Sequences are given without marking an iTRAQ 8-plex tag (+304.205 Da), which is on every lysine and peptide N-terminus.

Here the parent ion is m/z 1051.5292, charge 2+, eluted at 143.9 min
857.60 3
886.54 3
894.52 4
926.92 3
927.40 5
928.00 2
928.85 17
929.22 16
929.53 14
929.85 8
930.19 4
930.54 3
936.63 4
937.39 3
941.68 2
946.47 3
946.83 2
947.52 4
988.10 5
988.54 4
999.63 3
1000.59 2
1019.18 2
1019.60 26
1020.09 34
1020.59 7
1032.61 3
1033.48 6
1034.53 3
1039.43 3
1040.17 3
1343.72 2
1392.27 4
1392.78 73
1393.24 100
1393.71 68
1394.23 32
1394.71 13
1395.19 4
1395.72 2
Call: M[+15.9949]YEQEMIAIEAAINR
Probability correct: 40%
Other possibilities: MYEQEM[+15.9949]IAIEAAINR [15%]
Precursor neutral mass: 2101.044 Da
Labelled peaks (first sequence):
y8 857.60

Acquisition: The sample was taken from Mus musculus. Conditions of this sample: strain: Ht22; material: cells; extract: PI3K p85 immunoprecipitate; mixed channels: astrocyte conditioned media x3, cell-free media x3, blocking-peptide negative control. The digesting enzyme was trypsin. Acquired on Orbitrap Fusion with CID. MS2 resolution: low (0.5 m/z tolerance).